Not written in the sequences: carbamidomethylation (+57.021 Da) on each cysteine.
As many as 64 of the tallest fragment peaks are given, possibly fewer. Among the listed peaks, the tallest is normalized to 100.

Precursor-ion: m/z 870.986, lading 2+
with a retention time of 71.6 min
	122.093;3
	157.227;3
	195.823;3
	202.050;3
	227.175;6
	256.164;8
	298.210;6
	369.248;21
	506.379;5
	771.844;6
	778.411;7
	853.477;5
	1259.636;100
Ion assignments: {"b2": 227.175, "int. IAA": 256.164, "b3": 298.210, "b4": 369.248, "y10": 1259.636}
Suggested sequence: IIAALPIDQQFQEVR
Est. probability: 90%
Chemical formula: C79H129N21O23; Share of listed intensity explained: 80%; Cleavages seen: 4 of 14; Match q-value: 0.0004

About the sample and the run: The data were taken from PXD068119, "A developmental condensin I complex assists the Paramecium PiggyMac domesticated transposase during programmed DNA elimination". The material is from Paramecium tetraurelia. The protein sample was treated with trypsin for digestion. The instrument used was timsTOF Pro 2.